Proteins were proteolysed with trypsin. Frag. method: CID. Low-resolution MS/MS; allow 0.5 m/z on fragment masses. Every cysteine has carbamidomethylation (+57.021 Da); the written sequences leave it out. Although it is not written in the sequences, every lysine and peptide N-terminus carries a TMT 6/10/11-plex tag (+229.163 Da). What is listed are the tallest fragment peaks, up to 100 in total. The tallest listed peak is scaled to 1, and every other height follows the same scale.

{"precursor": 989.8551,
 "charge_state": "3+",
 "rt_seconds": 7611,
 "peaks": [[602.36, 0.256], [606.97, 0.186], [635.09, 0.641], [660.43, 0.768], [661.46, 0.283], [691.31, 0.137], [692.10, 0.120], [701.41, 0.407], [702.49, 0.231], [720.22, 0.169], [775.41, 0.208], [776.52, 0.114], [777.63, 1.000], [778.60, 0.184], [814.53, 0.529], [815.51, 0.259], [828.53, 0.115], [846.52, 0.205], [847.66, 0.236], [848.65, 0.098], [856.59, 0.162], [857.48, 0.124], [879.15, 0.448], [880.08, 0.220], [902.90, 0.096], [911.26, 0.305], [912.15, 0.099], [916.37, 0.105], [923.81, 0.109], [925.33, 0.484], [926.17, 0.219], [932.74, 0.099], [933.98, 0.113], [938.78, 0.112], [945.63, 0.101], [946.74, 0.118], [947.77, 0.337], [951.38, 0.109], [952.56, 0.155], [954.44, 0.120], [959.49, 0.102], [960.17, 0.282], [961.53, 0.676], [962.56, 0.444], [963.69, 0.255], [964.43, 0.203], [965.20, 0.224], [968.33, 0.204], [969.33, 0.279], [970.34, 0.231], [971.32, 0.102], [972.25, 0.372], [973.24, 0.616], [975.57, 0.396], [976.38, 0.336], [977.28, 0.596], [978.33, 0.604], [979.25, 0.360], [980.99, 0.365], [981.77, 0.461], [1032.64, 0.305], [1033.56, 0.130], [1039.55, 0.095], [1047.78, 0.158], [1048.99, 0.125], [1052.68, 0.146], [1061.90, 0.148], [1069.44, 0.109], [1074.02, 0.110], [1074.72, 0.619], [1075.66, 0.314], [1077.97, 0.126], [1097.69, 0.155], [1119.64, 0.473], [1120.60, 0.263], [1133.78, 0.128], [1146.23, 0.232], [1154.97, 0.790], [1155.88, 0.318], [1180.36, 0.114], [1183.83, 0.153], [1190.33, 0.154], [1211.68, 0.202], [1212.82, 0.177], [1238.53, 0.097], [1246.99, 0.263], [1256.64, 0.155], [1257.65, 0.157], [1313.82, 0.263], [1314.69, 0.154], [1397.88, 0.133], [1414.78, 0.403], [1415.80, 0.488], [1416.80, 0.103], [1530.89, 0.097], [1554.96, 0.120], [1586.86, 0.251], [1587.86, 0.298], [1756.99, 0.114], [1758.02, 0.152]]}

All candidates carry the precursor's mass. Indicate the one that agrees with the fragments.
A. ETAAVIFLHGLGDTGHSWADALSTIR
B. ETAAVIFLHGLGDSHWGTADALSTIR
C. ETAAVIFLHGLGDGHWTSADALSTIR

Selected: A, ETAAVIFLHGLGDTGHSWADALSTIR. Tally of matched b and y ions: 32 for A, 25 for B and 26 for C.

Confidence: 0.99
Ions assigned: 660.43 is y6; 775.41 is y7; 846.52 is y8; 1032.64 is y9; 1119.64 is y10; 1256.64 is y11; 1313.82 is y12; 1414.78 is y13; 1586.86 is y15; 1756.99 is y17; 879.15 is y17^2+; 947.77 is y18^2+; 1183.83 is y22^2+; 602.36 is b4; 701.41 is b5; 814.53 is b6; 961.53 is b7; 1074.72 is b8; 1211.68 is b9; 635.09 is b10^2+; 720.22 is b12^2+; 777.63 is b13^2+; 856.59 is b15^2+; 925.33 is b16^2+; 1061.90 is b18^2+; 1154.97 is b20^2+; 1190.33 is b21^2+; 1246.99 is b22^2+; 847.66 is b15-H2O^2+; 1052.68 is b18-H2O^2+; 661.46 is y6 M+1; 702.49 is b5 M+1; 776.52 is y7 M+1; 815.51 is b6 M+1; 962.56 is b7 M+1; 1033.56 is y9 M+1; 1075.66 is b8 M+1; 1120.60 is y10 M+1; 1212.82 is b9 M+1; 1314.69 is y12 M+1; 1587.86 is y15 M+1; 1758.02 is y17 M+1